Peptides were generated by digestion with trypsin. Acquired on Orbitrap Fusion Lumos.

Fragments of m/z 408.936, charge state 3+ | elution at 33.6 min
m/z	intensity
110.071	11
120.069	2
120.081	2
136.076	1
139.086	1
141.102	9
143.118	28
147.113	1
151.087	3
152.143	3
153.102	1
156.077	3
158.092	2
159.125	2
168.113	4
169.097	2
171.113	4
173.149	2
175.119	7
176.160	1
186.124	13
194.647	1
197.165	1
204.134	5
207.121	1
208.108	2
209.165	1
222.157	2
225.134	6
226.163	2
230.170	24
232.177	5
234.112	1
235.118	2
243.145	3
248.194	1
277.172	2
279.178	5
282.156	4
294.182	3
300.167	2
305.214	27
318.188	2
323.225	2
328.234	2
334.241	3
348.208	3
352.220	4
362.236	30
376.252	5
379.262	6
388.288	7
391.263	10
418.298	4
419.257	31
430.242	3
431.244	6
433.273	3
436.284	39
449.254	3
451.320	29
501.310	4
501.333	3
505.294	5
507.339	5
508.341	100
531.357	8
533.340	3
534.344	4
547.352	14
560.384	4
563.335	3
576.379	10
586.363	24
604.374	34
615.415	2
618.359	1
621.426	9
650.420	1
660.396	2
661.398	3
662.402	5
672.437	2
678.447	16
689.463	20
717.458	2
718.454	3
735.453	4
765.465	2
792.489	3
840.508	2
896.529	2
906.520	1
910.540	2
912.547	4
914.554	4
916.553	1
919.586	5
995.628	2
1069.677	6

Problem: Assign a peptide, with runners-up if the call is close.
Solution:
- GGK[TMTpro]GLGK[TMTpro] (fairly high, 85%)

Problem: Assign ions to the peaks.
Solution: 226.163 = y1++; 305.214 = intact tag; 451.320 = y1; 508.341 = y2; 547.352 = b3; 576.379 = a4; 586.363 = b4-H2O; 604.374 = b4; 621.426 = y3; 678.447 = y4; 689.463 = a5; 717.458 = b5

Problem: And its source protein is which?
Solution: Histone H4 (H4c1, P62806), residues 7 to 13.

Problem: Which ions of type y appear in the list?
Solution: y1, y2, y3 and y4.